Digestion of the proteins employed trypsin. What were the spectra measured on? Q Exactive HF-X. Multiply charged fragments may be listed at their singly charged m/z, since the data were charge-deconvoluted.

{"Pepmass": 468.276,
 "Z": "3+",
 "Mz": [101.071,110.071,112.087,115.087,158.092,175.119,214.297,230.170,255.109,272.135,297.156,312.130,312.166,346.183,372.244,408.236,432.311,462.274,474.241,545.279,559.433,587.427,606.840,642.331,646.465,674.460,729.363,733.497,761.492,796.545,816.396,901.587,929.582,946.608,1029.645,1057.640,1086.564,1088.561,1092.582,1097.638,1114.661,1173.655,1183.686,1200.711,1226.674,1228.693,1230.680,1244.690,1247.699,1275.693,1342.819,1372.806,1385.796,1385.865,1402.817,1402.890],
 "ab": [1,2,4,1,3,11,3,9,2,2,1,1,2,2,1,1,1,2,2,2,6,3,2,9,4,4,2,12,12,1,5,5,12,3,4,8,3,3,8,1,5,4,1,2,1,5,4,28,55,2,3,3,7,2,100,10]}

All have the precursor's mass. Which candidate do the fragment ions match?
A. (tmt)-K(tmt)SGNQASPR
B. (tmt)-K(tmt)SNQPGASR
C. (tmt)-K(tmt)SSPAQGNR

Choose C, (tmt)-K(tmt)SSPAQGNR. Number of matched b and y ions: 6 for A, 6 for B and 14 for C.

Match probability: 0.99
Marked peaks: 175.119 (y1+), 346.183 (y3+), 474.241 (y4+), 545.279 (y5+), 642.331 (y6+), 729.363 (y7+), 816.396 (y8+), 587.427 (b1+), 674.460 (b2+), 761.492 (b3+), 929.582 (b5+), 1057.640 (b6+), 1114.661 (b7+), 1228.693 (b8+), 158.092 (y1-NH3+), 272.135 (y2-NH3+), 372.244 (b3-H2O++), 1097.638 (b7-NH3+), 559.433 (a1+), 646.465 (a2+), 733.497 (a3+), 901.587 (a5+), 1029.645 (a6+), 1200.711 (a8+), 462.274 (precursor-H2O+++), 1402.817 (precursor+), 297.156 (PAQ internal), 101.071 (Imm-Q), 112.087 (Imm-R-NH3), 230.170 (cleaved tag)